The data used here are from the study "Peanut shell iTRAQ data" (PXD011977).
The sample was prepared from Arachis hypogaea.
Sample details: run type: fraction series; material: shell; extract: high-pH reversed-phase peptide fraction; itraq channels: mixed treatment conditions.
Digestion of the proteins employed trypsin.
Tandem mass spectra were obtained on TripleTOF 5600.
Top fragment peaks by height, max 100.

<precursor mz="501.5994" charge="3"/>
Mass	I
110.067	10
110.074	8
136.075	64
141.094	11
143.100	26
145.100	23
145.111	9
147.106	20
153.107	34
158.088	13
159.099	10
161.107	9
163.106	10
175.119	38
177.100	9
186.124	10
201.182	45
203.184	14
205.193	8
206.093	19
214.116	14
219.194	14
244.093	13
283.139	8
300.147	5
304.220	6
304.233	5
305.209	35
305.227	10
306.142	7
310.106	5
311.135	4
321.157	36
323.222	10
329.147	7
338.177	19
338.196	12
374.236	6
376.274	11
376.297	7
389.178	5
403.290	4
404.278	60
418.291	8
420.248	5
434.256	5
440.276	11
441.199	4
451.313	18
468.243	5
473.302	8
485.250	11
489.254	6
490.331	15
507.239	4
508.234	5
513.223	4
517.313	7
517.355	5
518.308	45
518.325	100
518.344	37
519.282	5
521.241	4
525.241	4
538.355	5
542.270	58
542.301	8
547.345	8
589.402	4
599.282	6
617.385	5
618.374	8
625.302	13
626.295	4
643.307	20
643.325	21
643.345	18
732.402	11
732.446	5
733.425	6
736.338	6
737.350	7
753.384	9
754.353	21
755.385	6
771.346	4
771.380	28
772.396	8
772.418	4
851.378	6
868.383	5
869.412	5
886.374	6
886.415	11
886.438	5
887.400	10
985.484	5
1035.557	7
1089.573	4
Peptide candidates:
1. [iTRAQ8plex]-VNVDQTGFYR	very strong
Elemental formula: C60[13C]7H103N18[15N]O20; Calculated mass: 1501.7832 Da; Bonds covered: 9 of 9; Precursor neutral mass: 1501.776 Da
Peaks accounted for: 175.12 is y1 | 338.18 is y2 | 485.25 is y3 | 542.27 is y4 | 643.33 is y5 | 771.38 is y6 | 886.42 is y7 | 985.48 is y8 | 404.28 is b1 | 518.33 is b2 | 617.39 is b3 | 321.16 is y2-NH3 | 525.24 is y4-NH3 | 625.30 is y5-H2O | 626.30 is y5-NH3 | 754.35 is y6-NH3 | 868.38 is y7-H2O | 490.33 is a2 | 589.40 is a3 | 306.14 is int(TGF) | 329.15 is int(NVD) | 136.08 is Y immonium